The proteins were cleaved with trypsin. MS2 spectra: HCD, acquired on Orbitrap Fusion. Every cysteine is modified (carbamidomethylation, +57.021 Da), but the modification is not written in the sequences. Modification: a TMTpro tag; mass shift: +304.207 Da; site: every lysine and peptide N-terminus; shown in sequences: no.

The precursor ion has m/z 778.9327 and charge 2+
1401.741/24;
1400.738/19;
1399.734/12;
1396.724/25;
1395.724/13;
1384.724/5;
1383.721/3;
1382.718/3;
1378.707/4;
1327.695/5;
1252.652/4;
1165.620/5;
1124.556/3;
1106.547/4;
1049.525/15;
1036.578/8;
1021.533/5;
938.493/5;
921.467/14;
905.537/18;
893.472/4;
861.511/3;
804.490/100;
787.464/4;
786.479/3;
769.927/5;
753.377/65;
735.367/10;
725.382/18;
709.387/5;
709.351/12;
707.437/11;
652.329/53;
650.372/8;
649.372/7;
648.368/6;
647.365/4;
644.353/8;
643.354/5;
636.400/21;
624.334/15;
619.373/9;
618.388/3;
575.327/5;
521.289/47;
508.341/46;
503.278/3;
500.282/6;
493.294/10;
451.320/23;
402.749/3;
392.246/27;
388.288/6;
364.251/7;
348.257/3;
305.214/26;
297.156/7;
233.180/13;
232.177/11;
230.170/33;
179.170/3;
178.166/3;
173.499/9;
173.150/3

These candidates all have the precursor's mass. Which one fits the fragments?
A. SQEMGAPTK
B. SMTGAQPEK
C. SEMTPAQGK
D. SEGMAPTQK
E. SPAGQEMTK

Answer C: SEMTPAQGK. Tally of matched b and y ions: 4 for A, 5 for B, 16 for C, 7 for D and 4 for E.

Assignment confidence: very high, 99%
Peak labels:
297.156	internal PAQ
305.214	tag ion
364.251	a1
392.246	b1
402.749	y5^2+
451.320	y1
493.294	a2
503.278	b2-H2O
508.341	y2
521.289	b2
618.388	y3-H2O
619.373	y3-NH3
624.334	a3
636.400	y3
652.329	b3
707.437	y4
725.382	a4
735.367	b4-H2O
753.377	b4
769.927	p-H2O^2+
787.464	y5-NH3
804.490	y5
893.472	a6
905.537	y6
921.467	b6
1021.533	a7
1036.578	y7
1049.525	b7
1106.547	b8
1165.620	y8